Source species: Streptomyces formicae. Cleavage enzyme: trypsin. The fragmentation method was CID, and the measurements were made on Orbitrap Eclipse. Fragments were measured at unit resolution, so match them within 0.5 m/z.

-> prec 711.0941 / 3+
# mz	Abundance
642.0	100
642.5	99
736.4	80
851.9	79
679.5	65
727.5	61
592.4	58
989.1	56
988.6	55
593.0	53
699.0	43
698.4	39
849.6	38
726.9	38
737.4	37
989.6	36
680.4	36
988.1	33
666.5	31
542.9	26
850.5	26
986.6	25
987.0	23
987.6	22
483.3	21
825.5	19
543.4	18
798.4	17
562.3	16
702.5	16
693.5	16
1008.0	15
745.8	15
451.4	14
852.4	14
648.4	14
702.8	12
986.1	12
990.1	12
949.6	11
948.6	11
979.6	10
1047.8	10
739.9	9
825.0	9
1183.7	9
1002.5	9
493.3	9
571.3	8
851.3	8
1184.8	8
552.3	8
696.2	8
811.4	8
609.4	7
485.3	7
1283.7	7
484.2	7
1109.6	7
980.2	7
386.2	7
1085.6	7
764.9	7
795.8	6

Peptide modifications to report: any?
Yes, it carries a TMTpro tag on the N-terminus.

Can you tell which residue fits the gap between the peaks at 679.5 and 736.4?
gap=56.9; residue=glycine (G); residue mass=57.0

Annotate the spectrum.
y(3)	386.2
y(4)	483.3
y(4) iso1	484.2
b(6)^2	493.3
b(7)^2	542.9
a(2)	562.3
b(8)^2	592.4
y(12)^2	609.4
b(9)^2	642.0
y(6)	679.5
y(6) iso1	680.4
b(10)^2	698.4
b(11)^2	726.9
y(7)	736.4
y(7) iso1	737.4
b(4)-17	798.4
b(13)^2	825.5
y(8) or y(16)^2	849.6
y(9)	948.6
b(16)^2	979.6
y(10)	1047.8
b(8)	1183.7
b(8) iso1	1184.8

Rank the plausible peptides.
[TMTpro]-ERPQVAVVVLGPVPNPR
How sure: 0.99

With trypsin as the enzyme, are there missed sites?
No.

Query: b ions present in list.
b6, b7, b8, b9, b10, b11, b13 and b16.

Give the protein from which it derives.
Putative two-component system response regulator (KY5_3344c, A0A291Q9R0), residues 73 to 89.

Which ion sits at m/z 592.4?
You are looking at b(8)^2 at m/z 592.4, which corresponds to the first 8 residues (ERPQVAVV), charge 2+.